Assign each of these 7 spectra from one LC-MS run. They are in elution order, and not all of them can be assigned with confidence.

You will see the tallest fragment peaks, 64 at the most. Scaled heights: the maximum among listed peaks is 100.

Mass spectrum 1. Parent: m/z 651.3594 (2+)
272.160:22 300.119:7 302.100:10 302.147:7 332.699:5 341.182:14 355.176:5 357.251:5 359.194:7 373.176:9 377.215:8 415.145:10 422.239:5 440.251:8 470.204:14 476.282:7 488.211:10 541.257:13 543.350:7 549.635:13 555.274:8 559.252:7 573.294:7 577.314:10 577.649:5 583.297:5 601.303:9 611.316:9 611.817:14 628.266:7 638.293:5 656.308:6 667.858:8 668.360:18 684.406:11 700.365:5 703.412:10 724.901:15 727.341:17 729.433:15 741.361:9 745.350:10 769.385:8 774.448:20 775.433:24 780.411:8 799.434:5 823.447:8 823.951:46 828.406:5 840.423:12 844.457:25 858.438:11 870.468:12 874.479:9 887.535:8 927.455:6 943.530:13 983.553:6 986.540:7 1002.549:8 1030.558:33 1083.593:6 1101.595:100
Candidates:
#1 TVASVDWSVLKP, probability 99%
Interpreted peaks: b3 at 272.16 | b4-H2O at 341.18 | y3 at 357.25 | b4 at 359.19 | int(ASVD) at 373.18 | b5-H2O at 440.25 | int(SVDW) at 488.21 | y5 at 543.35 | b6-H2O at 555.27 | b6 at 573.29 | y6 at 729.43 | b7-H2O at 741.36 | y7 at 844.46 | b9-H2O at 927.46 | y8 at 943.53 | y9 at 1030.56 | y10-H2O at 1083.59 | y10 at 1101.60

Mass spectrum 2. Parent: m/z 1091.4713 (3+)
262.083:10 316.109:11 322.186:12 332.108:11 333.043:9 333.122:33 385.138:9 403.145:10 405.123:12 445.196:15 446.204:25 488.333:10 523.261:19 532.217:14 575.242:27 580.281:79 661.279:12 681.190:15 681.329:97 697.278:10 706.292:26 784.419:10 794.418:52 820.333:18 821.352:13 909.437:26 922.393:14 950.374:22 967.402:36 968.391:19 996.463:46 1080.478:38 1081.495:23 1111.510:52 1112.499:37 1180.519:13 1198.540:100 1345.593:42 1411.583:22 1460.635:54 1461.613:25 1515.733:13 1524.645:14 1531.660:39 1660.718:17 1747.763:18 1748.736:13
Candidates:
#1 C(+57.02)TALEMNFIDTDLSEADFSDSDITGSNFR with an M+1 precursor, probability 99%
Interpreted peaks: b2 at 262.08 | y2 at 322.19 | int(DTD) at 332.11 | b3 at 333.12 | int(SEAD) at 403.15 | int(SDSD) at 405.12 | b4 at 446.20 | y4 at 523.26 | b5 at 575.24 | y5 at 580.28 | y6 at 681.33 | b6 at 706.29 | y7 at 794.42 | b7 at 820.33 | y8 at 909.44 | y17-NH3++ at 922.39 | b8-NH3 at 950.37 | b8 at 967.40 | y9 at 996.46 | b9 at 1080.48 | y10 at 1111.51 | y11-H2O at 1180.52 | y11 at 1198.54 | y12 at 1345.59 | b12 at 1411.58 | y13 at 1460.64 | y26-NH3++ at 1461.61 | b13 at 1524.65 | y14 at 1531.66 | y15 at 1660.72 | y16 at 1747.76

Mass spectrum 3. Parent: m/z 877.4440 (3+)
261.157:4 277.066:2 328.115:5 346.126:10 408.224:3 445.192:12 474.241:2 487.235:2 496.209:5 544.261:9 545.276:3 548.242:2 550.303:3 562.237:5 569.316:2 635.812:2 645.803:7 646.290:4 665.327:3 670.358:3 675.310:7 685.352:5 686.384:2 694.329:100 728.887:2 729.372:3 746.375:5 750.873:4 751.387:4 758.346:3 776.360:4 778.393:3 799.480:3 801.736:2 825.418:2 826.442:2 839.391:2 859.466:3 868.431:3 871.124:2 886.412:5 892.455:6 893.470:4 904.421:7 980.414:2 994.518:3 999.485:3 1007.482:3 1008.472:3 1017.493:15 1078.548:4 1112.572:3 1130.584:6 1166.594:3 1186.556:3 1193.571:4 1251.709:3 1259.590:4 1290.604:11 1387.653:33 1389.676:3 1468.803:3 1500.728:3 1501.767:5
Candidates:
#1 DTEVVMTQLILPPDAN(+0.98)NLDAAFGGK, probability 85%
Interpreted peaks: y3 at 261.16 | b3-H2O at 328.12 | b3 at 346.13 | y4 at 408.22 | b4 at 445.19 | int(MTQL) at 474.24 | int(PPDAN(+0.98)) at 496.21 | b5 at 544.26 | y6 at 550.30 | y13++ at 645.80 | y7 at 665.33 | b6 at 675.31 | y14++ at 694.33 | y15++ at 750.87 | b7-H2O at 758.35 | b7 at 776.36 | b8-H2O at 886.41 | y9 at 892.46 | b8 at 904.42 | b9-H2O at 999.49 | y10 at 1007.48 | b9 at 1017.49 | b10-H2O at 1112.57 | b10 at 1130.58 | y13 at 1290.60 | y14 at 1387.65 | y15 at 1500.73

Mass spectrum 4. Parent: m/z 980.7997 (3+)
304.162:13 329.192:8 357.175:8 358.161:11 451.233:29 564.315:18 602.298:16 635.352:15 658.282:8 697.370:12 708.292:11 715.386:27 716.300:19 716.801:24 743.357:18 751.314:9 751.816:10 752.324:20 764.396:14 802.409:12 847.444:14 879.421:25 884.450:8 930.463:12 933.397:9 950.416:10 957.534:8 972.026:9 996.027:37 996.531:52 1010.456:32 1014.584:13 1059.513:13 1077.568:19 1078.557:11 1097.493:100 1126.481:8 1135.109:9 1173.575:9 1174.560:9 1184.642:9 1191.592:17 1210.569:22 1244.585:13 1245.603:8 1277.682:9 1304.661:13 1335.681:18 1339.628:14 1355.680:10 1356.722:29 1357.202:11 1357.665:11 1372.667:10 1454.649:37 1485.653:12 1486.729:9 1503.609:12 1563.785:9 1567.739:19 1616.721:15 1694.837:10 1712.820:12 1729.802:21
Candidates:
#1 TGAMQLLSGAENAQLDEISMDEALFER with an M+1 precursor, probability 99%
Interpreted peaks: y2 at 304.16 | int(QLD) at 357.18 | int(LDE) at 358.16 | y3 at 451.23 | y4 at 564.32 | b6 at 602.30 | y5 at 635.35 | b7-H2O at 697.37 | b7 at 715.39 | y6 at 764.40 | b8 at 802.41 | y7 at 879.42 | b10 at 930.46 | y8 at 1010.46 | b11 at 1059.51 | y9 at 1097.49 | b12 at 1173.58 | y10 at 1210.57 | b13 at 1244.59 | y11 at 1339.63 | b14 at 1372.67 | y12 at 1454.65 | y13 at 1567.74 | b17 at 1729.80

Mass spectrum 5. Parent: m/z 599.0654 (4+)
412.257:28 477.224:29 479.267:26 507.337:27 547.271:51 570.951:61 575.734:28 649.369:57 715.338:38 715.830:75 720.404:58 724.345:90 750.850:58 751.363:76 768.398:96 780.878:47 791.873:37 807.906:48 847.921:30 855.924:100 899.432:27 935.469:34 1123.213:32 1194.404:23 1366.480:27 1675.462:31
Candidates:
#1 QLAVLASPLASNEDLLAGLNFAK and a calcium ion in place of two protons (+37.947 Da), position not fixed by the fragments, probability 40%
Interpreted peaks: b4 at 412.26 | y4 at 479.27 | b5-H2O at 507.34 | y6 at 649.37 | y13++ at 715.34 | y7 at 720.40 | y14++ at 750.85 | y16++ at 855.92 | y17++ at 899.43

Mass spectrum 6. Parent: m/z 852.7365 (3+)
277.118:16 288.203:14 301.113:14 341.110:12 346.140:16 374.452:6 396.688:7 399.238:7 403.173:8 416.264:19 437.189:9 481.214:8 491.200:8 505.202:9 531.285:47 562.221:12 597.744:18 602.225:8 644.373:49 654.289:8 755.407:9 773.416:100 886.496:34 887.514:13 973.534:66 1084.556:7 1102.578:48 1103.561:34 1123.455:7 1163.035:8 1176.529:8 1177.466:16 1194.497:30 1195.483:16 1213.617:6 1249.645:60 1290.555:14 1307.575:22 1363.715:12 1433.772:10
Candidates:
#1 GNEGFGN(+0.98)GNFQALFESIELDQIR, probability 75%
#2 GNEGFGNGN(+0.98)FQALFESIELDQIR, probability 15%
Interpreted peaks (best match): int(FE) at 277.12 | y2 at 288.20 | b3 at 301.11 | b4-NH3 at 341.11 | y3-NH3 at 399.24 | y3 at 416.26 | b5 at 505.20 | y4 at 531.29 | b6 at 562.22 | y5 at 644.37 | y6-H2O at 755.41 | y6 at 773.42 | y7 at 886.50 | y8 at 973.53 | y9-H2O at 1084.56 | y9 at 1102.58 | b11 at 1123.46 | b12-NH3 at 1177.47 | b12 at 1194.50 | y10 at 1249.65 | b13-NH3 at 1290.56 | b13 at 1307.58 | y12 at 1433.77

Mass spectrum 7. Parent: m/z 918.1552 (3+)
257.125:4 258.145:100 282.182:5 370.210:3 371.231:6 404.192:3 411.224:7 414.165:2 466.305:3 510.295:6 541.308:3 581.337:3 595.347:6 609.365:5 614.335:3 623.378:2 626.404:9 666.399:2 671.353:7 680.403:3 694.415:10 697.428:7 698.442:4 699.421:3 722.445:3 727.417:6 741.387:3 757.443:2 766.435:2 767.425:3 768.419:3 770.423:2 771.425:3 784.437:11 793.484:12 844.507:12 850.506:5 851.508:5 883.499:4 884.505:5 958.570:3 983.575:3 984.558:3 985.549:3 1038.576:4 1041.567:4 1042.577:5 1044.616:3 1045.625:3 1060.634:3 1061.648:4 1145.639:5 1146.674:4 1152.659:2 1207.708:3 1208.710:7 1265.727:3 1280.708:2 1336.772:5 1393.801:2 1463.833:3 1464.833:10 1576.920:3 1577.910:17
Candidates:
#1 EGTGSPVIGSVSFDGTLTSLFAPLLAGR with an M+3 precursor, probability 80%
Interpreted peaks: b5-H2O at 414.17 | y6-NH3 at 609.37 | y6 at 626.40 | y13++ at 680.40 | y7 at 697.43 | b8 at 741.39 | y15++ at 766.44 | y8 at 844.51 | y10 at 1044.62 | y10 13C at 1045.63

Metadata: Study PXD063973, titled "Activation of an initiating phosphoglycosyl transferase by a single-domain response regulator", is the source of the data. Sample species: Myxococcus xanthus DK 1622. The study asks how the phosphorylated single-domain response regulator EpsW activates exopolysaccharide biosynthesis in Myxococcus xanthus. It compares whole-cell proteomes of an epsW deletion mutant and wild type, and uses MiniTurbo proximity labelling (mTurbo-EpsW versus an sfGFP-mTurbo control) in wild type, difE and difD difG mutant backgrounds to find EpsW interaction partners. The sample: strain: DK1622 background; material: cells. Peptides were generated by digestion with trypsin. Mass spectrometer: Orbitrap Exploris 480. Fragmentation method: HCD.